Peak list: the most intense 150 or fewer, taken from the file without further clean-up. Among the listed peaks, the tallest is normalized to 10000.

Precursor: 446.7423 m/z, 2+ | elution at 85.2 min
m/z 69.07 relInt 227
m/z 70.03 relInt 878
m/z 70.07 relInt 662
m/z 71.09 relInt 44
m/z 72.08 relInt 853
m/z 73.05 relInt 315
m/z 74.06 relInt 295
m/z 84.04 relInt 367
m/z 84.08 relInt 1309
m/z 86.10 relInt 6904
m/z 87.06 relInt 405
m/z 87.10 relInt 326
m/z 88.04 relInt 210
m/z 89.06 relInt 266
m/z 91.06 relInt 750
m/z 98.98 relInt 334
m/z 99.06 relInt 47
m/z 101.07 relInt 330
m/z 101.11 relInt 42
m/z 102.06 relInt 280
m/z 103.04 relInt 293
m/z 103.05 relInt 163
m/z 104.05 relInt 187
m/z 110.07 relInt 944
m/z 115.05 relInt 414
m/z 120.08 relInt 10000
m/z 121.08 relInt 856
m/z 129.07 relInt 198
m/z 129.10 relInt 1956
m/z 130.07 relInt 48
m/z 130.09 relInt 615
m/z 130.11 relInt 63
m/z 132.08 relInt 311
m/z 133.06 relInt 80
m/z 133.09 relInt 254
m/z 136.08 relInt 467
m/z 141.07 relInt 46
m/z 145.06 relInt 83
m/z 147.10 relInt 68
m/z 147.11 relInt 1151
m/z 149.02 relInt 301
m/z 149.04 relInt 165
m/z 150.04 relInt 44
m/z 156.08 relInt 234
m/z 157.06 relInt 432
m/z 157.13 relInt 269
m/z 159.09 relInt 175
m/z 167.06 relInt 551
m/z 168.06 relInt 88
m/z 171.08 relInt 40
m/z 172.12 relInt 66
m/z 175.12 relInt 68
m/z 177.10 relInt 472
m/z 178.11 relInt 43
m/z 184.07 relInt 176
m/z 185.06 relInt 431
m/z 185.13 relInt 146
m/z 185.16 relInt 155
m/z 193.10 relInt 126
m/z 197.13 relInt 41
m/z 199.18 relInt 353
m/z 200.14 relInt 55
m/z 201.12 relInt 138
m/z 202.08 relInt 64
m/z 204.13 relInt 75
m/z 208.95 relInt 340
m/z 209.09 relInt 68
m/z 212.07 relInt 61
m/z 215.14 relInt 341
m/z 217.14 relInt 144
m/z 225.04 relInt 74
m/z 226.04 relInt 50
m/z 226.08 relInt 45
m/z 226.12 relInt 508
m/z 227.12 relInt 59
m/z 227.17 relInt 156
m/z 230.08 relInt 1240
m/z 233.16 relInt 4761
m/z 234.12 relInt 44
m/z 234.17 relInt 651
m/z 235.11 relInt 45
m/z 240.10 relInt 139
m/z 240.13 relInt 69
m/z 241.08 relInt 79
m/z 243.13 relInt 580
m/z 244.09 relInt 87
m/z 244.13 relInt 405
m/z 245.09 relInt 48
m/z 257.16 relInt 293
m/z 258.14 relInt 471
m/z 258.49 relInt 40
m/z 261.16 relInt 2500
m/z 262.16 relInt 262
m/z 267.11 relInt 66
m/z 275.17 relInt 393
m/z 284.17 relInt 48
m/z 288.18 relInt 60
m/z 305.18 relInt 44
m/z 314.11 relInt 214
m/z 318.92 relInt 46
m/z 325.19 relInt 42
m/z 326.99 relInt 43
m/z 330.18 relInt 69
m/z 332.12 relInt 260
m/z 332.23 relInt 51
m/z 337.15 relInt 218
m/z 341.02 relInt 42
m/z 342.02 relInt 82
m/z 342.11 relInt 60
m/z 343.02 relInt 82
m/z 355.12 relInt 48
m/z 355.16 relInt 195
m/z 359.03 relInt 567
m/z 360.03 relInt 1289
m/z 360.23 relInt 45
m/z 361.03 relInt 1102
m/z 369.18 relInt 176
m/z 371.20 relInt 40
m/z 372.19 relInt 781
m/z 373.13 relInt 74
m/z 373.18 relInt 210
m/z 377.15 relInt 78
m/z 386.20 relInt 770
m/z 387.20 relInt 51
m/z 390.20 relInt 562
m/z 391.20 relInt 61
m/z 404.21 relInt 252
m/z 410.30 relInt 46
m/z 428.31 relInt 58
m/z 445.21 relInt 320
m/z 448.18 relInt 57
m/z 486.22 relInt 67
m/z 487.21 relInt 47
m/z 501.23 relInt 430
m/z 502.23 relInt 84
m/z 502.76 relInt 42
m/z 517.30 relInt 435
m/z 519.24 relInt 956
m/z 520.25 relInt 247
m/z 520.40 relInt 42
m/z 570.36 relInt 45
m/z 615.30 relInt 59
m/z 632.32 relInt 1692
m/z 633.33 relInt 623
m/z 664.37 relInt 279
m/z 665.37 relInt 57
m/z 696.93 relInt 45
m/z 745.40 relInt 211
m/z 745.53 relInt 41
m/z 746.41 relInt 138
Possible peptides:
- FLIEENK | very strong, 99%
PTMs: none | Elemental formula: C41H65N9O13 | Theoretical neutral mass: 891.4702 Da | Matched intensity: 62% | Bond coverage: 6 of 6 | Order not fixed by the main ion series: none
What each peak is: 147.11 is y1, 390.20 is y3, 519.24 is y4, 745.40 is y6, 261.16 is b2, 632.32 is b5, 129.10 is y1-H2O, 130.09 is y1-NH3, 244.13 is y2-NH3, 372.19 is y3-H2O, 501.23 is y4-H2O, 615.30 is y5-NH3, 233.16 is a2, 199.18 is internal LI-CO, 215.14 is internal IE-CO, 226.08 is internal EN-H2O, 227.17 is internal LI, 243.13 is internal IE, 244.09 is internal EN, 355.12 is internal EEN-H2O, 373.13 is internal EEN, 486.22 is internal IEEN, 84.04 is Imm-E-H2O, 84.08 is Imm-K-NH3, 86.10 is Imm-L/I, 87.06 is Imm-N, 101.11 is Imm-K, 102.06 is Imm-E, 120.08 is Imm-F, 87.10 is Imm-L/I M+1, 121.08 is Imm-F M+1, 130.11 is y1-H2O M+1, 234.17 is a2 M+1, 262.16 is b2 M+1, 391.20 is y3 M+1, 502.23 is y4-H2O M+1, 520.25 is y4 M+1, 633.33 is b5 M+1, 746.41 is y6 M+1

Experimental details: Sample details: organism: Helicobacter pylori. Peptides were produced with trypsin as the protease.